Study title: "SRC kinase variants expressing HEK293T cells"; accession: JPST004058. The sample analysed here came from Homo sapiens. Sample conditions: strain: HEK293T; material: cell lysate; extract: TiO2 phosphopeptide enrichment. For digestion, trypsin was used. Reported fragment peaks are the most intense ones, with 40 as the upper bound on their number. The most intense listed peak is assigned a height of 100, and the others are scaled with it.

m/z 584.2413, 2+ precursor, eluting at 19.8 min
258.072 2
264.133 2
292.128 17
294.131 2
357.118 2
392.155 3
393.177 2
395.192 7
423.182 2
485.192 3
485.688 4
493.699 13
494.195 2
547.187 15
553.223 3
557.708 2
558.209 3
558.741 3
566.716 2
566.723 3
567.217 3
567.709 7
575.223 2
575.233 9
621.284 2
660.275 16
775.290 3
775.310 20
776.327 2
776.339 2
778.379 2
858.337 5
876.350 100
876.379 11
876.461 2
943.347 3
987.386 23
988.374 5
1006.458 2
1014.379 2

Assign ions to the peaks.
547.19 y3 +Y(ph)ER; 660.28 y4 +L; 775.31 y5 +D; 876.35 y6 +T; 292.13 b2 +YQ; 393.18 b3 +T; 621.28 b5 +DL; 858.34 y6-18; 987.39 y7-17; 493.70 y7-18(2+); 494.20 y7-17(2+); 264.13 a2; 575.23 parent-18(2+); 357.12 int. LY(ph)

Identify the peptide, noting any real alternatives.
YQTDLY(ph)ER
Probability: 99%

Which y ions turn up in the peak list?
y3, y4, y5 and y6.

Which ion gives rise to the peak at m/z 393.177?
For m/z 393.177, the assignment is b3: the first 3 residues (YQT), charge 1+.